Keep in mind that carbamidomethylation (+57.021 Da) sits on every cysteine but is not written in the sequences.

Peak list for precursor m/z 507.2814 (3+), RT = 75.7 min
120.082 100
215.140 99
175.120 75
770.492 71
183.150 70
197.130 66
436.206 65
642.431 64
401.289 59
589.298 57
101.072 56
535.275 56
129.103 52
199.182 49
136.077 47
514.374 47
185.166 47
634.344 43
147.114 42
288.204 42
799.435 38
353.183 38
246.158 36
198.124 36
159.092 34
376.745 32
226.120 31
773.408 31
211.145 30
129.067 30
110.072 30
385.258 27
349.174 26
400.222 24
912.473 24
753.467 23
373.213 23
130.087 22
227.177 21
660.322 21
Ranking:
1. SDDKTLLIVVSSDK	high
Formula: C65H114N16O25 | Calculated monoisotopic mass: 1518.8141 Da | Mass error: +5.4 ppm | Bonds covered: 7 of 13 | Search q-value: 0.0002 | Taxon: Candida albicans | Measured neutral mass: 1518.822 Da
Fragment matches:
129.103 y1-H2O
130.087 y1-NH3
147.114 y1
349.174 y3
436.206 y4
535.275 y5
634.344 y6
660.322 b6
773.408 b7
Likely interfering peptide: EIQQILLR, 2+, precursor 506.81. Ions: y1 175.120, y2 288.204, y3 401.289, y4 514.374, y5 642.431, y6 770.492

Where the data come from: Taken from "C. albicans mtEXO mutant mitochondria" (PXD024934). Material from Candida albicans was analysed. Conditions of this sample: material: isolated mitochondria; extract: FASP trypsin digest. Peptides were generated by digestion with trypsin. Fragmentation by HCD; spectra measured on LTQ Orbitrap Elite.